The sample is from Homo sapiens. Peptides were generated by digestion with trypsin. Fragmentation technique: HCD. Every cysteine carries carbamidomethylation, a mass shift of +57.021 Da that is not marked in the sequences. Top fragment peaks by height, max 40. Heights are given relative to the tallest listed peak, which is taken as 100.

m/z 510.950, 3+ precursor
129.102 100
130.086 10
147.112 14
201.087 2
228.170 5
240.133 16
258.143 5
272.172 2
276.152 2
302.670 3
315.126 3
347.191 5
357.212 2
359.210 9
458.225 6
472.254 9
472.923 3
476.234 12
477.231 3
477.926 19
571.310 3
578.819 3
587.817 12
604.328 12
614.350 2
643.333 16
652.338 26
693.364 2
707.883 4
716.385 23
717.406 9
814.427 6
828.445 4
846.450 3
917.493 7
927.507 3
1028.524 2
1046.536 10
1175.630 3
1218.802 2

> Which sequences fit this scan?
VKEKEAELKEAEK - 99%

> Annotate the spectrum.
y1+ (147.112), y2+ (276.152), y3+ (347.191), y4+ (476.234), y5+ (604.328), y5++ (302.670), y6+ (717.406), y6++ (359.210), y7+ (846.450), y8+ (917.493), y9+ (1046.536), y10++ (587.817), y11++ (652.338), y12++ (716.385), y12+++ (477.926), b2+ (228.170), b3+ (357.212), b5+ (614.350), b7+ (814.427), b8+ (927.507), y1-H2O+ (129.102), y1-NH3+ (130.086), y2-H2O+ (258.143), y4-H2O+ (458.225), y7-H2O+ (828.445), y9-H2O+ (1028.524), y11-H2O++ (643.333), internal EA (201.087)